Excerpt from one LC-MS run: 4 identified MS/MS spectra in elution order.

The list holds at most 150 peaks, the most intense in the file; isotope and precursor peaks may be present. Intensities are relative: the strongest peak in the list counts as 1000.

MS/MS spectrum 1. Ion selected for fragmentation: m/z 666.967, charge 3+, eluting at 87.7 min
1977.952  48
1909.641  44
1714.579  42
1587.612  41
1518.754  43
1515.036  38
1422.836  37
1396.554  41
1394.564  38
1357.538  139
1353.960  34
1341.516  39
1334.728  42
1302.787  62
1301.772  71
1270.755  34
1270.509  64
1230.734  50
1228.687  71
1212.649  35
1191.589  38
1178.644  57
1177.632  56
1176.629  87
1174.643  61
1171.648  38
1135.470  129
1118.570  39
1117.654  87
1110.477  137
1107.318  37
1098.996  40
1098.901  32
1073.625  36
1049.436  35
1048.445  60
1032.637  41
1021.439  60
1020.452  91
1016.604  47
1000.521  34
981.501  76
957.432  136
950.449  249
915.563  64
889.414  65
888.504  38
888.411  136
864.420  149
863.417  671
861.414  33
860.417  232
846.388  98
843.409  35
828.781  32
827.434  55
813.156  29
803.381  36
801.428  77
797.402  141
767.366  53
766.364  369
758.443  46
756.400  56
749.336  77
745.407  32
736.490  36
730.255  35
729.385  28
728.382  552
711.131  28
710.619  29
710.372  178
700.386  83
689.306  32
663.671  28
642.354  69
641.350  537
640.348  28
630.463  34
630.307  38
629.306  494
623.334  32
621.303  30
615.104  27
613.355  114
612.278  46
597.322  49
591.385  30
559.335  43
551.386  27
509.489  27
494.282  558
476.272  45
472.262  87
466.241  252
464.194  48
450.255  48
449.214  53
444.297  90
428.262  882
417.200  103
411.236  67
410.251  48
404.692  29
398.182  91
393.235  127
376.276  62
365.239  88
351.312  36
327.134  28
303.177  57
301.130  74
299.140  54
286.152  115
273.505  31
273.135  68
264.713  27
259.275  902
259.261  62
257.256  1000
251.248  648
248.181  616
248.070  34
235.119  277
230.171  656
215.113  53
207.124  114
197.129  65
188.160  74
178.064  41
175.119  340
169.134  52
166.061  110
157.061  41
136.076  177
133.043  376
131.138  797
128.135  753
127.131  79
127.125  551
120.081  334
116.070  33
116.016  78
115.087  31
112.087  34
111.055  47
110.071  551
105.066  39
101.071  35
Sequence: [TMT6plex]-YTFSC[Carbamidomethyl]C[Carbamidomethyl]SPHYYQR at M+1
How sure: very strong
Share of listed intensity explained: 58% | Order not shown by the fragments: none
Peak labels: immonium Q (101.071); immonium H (110.071); immonium R-NH3 (112.087); immonium F (120.081); reporter (127.125); reporter (127.131); reporter (128.135); reporter (131.138); immonium C(cam) (133.043); immonium Y (136.076); y1 (175.119); int PH-CO (207.124); cleaved tag (230.171); int PH (235.119); int SC[Carbamidomethyl] (248.070); int HY-CO (273.135); y2-NH3 (286.152); int YY-CO (299.140); int HY (301.130); y2 (303.177); int YY (327.134); a1 (365.239); b1 (393.235); int PHY (398.182); y3-NH3 (449.214); int HYY (464.194); y3 (466.241); b2-H2O (476.272); b2 (494.282); y4-NH3 (612.278); a3 (613.355); b3-H2O (623.334); y4 (629.306); y4 M+1 (630.307); b3 (641.350); b3 M+1 (642.354); int PHYYQ (689.306); a4 (700.386); b4-H2O (710.372); b4 (728.382); b4 M+1 (729.385); y5-NH3 (749.336); y5 (766.364); y5 M+1 (767.366); y6-NH3 (846.388); a5 (860.417); a5 M+1 (861.414); y6 (863.417); y6 M+1 (864.420); b5 (888.411); b5 M+1 (889.414); y7 (950.449); a6 (1020.452); b6 (1048.445); y8 (1110.477); b7 (1135.470); y9 (1270.509); y10 (1357.538)

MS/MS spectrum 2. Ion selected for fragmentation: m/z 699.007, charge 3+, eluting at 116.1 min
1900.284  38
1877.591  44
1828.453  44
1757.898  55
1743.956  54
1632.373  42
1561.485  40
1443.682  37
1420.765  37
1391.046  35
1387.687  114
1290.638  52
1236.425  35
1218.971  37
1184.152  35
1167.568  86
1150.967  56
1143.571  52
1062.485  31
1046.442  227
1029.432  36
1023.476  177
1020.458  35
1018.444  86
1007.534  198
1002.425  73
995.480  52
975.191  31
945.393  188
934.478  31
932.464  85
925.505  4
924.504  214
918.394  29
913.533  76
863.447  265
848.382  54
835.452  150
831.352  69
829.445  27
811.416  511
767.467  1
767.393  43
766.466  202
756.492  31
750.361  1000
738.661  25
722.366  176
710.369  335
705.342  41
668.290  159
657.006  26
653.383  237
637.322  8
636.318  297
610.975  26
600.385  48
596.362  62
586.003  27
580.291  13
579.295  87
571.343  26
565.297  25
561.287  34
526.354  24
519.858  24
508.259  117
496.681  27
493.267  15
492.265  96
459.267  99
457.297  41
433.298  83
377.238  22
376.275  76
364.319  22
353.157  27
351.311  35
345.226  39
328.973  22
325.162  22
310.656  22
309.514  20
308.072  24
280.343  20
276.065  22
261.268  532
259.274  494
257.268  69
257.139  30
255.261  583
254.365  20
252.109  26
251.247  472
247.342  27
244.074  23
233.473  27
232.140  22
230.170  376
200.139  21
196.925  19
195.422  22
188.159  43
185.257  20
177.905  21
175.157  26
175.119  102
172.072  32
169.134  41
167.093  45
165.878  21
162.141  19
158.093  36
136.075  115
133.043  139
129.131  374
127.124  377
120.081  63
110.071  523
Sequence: [TMT6plex]-FDSGNLC[Carbamidomethyl]M[Oxidation]ITGGHNLGR at M+1
How sure: very strong
Share of listed intensity explained: 49% | Order not shown by the fragments: G11-H13
Peak labels: immonium H (110.071); immonium F (120.081); reporter (127.124); reporter (129.131); immonium C(cam) (133.043); y1-NH3 (158.093); y1 (175.119); cleaved tag (230.170); y2 (232.140); int GGH (252.109); y3 (345.226); int TGGH (353.157); b1 (377.238); y4 (459.267); b2 (492.265); b2 M+1 (493.267); b3-H2O (561.287); b3 (579.295); b4 (636.318); b4 M+1 (637.322); y7 (710.369); a5 (722.366); b5 (750.361); y8 (811.416); a6 (835.452); b6 (863.447); y9 (924.504); y9 M+1 (925.505); a7 (995.480); y10-CH4SO (1007.534); b7 (1023.476); y11-CH4SO (1167.568)

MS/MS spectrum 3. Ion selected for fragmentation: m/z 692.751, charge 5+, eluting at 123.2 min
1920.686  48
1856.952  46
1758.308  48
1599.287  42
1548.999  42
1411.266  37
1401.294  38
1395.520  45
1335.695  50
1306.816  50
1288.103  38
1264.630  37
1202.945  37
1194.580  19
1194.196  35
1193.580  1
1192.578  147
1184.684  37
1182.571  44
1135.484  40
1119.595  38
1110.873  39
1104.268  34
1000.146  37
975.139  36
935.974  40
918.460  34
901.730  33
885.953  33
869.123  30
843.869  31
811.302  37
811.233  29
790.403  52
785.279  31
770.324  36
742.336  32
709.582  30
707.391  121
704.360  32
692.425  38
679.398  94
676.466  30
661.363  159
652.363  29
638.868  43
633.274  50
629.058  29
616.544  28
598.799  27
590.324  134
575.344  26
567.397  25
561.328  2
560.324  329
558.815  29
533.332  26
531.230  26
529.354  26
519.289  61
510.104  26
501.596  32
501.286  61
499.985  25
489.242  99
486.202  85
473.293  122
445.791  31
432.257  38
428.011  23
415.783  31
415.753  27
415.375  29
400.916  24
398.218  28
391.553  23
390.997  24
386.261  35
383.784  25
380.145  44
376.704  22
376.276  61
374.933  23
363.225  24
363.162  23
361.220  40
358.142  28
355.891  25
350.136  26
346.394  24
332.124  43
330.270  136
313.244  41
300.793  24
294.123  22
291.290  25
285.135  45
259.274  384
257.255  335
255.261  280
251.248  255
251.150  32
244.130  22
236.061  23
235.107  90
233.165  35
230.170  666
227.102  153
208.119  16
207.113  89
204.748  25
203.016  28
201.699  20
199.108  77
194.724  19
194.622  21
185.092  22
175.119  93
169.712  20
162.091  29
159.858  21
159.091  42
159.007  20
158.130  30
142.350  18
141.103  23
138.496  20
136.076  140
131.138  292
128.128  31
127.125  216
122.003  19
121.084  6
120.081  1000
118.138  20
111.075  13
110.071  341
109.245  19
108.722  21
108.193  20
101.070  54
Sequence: FSDK[TMT6plex]PEMQFHLTDYTDK[TMT6plex]QEAASAVSR
How sure: very strong
Share of listed intensity explained: 50% | Order not shown by the fragments: F1-S2, P5-Q8, F9-L11, T12-K17, V24-S25
Peak labels: immonium Q (101.070); immonium H (110.071); immonium H M+1 (111.075); immonium F (120.081); immonium F M+1 (121.084); reporter (127.125); reporter (128.128); reporter (131.138); immonium Y (136.076); y1 (175.119); a2 (207.113); a2 M+1 (208.119); cleaved tag (230.170); b2 (235.107); b3-H2O (332.124); b3 (350.136); int PEM (358.142); y3 (361.220); int TDY (380.145); int FHL (398.218); y4 (432.257); int PEMQ (486.202); y5-H2O (501.286); y5 (519.289); int SDK[TMT6plex] (560.324); int SDK[TMT6plex] M+1 (561.328); y6 (590.324); int PEMQF (633.274); y7 (661.363); a4 (679.398); b4 (707.391); int PEMQFH (770.324); y8 (790.403); y9 (918.460); y15 2+ (935.974); b8 (1192.578); b8 M+1 (1193.580)

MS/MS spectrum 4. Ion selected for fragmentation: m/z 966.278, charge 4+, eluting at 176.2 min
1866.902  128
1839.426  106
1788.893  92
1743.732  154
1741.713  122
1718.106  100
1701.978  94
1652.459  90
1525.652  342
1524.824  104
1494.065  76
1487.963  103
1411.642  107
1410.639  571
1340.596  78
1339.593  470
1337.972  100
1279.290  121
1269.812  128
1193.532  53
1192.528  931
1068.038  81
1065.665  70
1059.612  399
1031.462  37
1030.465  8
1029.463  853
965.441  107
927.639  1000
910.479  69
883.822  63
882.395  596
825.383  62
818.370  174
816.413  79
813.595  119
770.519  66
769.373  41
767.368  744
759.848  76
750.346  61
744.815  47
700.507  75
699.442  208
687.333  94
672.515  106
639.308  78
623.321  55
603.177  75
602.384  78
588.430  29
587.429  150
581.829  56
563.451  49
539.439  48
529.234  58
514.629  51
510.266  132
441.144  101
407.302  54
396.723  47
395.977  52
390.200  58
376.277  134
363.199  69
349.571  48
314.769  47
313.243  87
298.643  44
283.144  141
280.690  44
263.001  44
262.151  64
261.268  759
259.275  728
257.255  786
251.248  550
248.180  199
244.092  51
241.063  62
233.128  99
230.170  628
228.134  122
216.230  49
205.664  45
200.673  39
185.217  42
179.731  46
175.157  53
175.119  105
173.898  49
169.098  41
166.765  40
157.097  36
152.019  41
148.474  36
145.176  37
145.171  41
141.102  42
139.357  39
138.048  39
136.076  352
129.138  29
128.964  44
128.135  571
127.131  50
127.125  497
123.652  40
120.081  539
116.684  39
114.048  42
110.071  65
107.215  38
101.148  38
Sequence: [TMT6plex]-K[TMT6plex]ILNPPFK[TMT6plex]PAVVQTDDAFYFDQEFTSR at M+1
How sure: very strong
Share of listed intensity explained: 55% | Order not shown by the fragments: P5-D15
Peak labels: immonium F (120.081); reporter (127.125); reporter (127.131); reporter (128.135); reporter (129.138); immonium Y (136.076); int PA-CO (141.102); int PA (169.098); y1 (175.119); int LN (228.134); cleaved tag (230.170); int DQ (244.092); y2 (262.151); y3 (363.199); b3 2+ (407.302); y4 (510.266); b1 (587.429); b1 M+1 (588.430); int PFK[TMT6plex] (602.384); y5 (639.308); a2 (672.515); int PPFK[TMT6plex] (699.442); b2 (700.507); y6-NH3 (750.346); y6 (767.368); b3 (813.595); y7 (882.395); b4 (927.639); y8 (1029.463); y8 M+1 (1030.465); y9 (1192.528); y9 M+1 (1193.532); y10 (1339.593); y10 M+1 (1340.596); y11 (1410.639); y11 M+1 (1411.642); y12 (1525.652)

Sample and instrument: Material from Mytilus galloprovincialis was analysed. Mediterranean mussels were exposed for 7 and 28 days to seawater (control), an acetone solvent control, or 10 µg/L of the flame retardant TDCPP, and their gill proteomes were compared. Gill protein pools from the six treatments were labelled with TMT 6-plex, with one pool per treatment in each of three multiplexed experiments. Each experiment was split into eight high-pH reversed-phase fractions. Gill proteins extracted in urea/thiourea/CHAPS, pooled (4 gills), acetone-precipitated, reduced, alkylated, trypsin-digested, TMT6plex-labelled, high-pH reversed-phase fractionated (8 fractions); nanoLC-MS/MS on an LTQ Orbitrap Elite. Sample details: run type: fraction series; material: gills; mixed conditions: control, solvent control (acetone) and TDCPP 10 µg/L at 7 and 28 days; extract: high pH reversed-phase peptide fraction; fraction: fraction 7. Cleaved with trypsin. Instrument of acquisition: LTQ Orbitrap Elite.